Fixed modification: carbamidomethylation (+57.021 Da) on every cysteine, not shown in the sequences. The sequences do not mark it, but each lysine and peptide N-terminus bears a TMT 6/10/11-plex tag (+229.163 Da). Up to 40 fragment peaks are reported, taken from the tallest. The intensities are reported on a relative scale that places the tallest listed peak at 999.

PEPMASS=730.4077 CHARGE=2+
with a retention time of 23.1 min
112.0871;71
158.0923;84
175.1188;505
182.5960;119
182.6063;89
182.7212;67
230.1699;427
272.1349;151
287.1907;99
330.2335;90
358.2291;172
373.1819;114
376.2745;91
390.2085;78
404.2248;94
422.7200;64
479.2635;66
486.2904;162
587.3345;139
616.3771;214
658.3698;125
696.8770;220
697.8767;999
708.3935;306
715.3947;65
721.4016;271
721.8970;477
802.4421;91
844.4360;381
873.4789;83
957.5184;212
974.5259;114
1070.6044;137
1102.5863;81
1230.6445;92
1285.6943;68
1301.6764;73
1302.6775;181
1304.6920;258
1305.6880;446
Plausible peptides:
  GAQTAGEILTNR - 99%
PTMs: only the fixed ones; Monoisotopic mass: 1458.7993 Da; Explained intensity: 58%; Cleavages seen: 10 of 11; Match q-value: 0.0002; Precursor neutral mass: 1458.801 Da
Peak assignments:
| m/z | ion |
|---|---|
| 175.12 | y1 |
| 390.21 | y3 |
| 616.38 | y5 |
| 802.44 | y7 |
| 873.48 | y8 |
| 974.53 | y9 |
| 1102.59 | y10 |
| 287.19 | b1 |
| 358.23 | b2 |
| 486.29 | b3 |
| 587.33 | b4 |
| 658.37 | b5 |
| 715.39 | b6 |
| 844.44 | b7 |
| 957.52 | b8 |
| 1070.60 | b9 |
| 1285.69 | b11 |
| 158.09 | y1-NH3 |
| 272.13 | y2-NH3 |
| 373.18 | y3-NH3 |
| 330.23 | a2 |
| 721.40 | p-H2O++ |
| 721.90 | p-NH3++ |
| 112.09 | imm R-NH3 |
| 230.17 | whole tag |

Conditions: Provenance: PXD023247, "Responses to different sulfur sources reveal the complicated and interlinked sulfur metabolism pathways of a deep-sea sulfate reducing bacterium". Sample organism: Oceanidesulfovibrio marinus. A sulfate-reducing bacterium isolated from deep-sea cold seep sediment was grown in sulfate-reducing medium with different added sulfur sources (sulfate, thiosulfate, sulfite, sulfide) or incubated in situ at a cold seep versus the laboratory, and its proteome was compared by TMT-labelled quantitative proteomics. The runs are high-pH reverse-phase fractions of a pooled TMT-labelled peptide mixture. Experimental condition: run type: fraction series; strain: CS1; material: cells. Protease: trypsin. Fragmentation by HCD; spectra measured on Q Exactive Plus.